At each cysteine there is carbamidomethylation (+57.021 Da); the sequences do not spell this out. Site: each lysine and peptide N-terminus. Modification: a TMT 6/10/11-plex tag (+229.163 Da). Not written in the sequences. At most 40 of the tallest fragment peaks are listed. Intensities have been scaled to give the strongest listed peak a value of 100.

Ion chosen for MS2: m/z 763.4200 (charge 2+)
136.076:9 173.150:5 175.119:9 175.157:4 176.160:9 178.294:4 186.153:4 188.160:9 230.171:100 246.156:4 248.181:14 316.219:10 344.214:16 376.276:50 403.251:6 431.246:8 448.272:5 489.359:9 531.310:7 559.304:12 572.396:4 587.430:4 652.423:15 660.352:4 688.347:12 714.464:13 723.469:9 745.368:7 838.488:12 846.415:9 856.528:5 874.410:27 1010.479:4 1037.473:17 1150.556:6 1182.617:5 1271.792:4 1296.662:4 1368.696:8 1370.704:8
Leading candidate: NSQEGEYIK
How sure: secure, 99%
Elemental formula: C61[13C]8H110N14[15N]2O22
Calculated monoisotopic mass: 1524.8190 Da
Precursor error: +4.2 ppm
Explained intensity: 73%
Bonds covered: 8 of 8
Protein: Echinoderm microtubule-associated protein-like 4 (Eml4, Q3UMY5)
Species: Mus musculus
Fragment matches: y(1) 376.276, y(2) 489.359, y(3) 652.423, y(5) 838.488, y(8) 1182.617, b(1) 344.214, b(2) 431.246, b(3) 559.304, b(4) 688.347, b(5) 745.368, b(6) 874.410, b(7) 1037.473, b(8) 1150.556, a(1) 316.219, a(2) 403.251, a(3) 531.310, a(4) 660.352, a(6) 846.415, imm. Y 136.076, whole tag 230.171

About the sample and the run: The sample comes from Mus musculus. Cleaved with trypsin. The instrument used was Orbitrap Fusion Lumos.